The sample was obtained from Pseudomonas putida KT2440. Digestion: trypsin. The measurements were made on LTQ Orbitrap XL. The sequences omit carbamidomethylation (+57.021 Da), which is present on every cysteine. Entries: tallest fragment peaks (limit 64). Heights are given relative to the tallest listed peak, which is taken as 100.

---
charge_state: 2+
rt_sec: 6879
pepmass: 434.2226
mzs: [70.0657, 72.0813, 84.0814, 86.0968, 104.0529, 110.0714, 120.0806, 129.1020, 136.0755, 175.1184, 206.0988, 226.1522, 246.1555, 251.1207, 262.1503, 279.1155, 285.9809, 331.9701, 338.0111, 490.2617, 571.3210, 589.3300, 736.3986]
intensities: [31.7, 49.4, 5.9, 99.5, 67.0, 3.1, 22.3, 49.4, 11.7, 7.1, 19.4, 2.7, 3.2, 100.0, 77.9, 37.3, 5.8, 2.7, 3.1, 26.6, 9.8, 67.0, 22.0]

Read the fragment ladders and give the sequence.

The precursor at m/z 434.2226 with charge 2+ has a neutral mass of 866.431 Da.

y-ion series, C-terminus onward, starting at 19.018 (water plus a proton):
y1 175.1184: +156.1006 = R
y2 262.1503: +87.0319 = S
y4 490.2617: +228.1114 = a gap, perhaps D + L/I, or E + V, or M + P
y5 589.3300: +99.0683 = V
y6 736.3986: +147.0686 = F
Final y -> MH+: 131.04 = M

From these steps alone: MFV[gap 228.1114]SR.

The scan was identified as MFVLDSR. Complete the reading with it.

Gap 228.1114 -> LD (228.111)
The whole peptide comes to 866.432 Da, against 866.431 measured.

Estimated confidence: 0.99
Peak labels: 72.0813 (imm(V)); 86.0968 (imm(L/I)); 104.0529 (imm(M)); 120.0806 (imm(F)); 175.1184 (y1); 251.1207 (a2); 262.1503 (y2); 279.1155 (b2); 490.2617 (y4); 571.3210 (y5-H2O); 589.3300 (y5); 736.3986 (y6)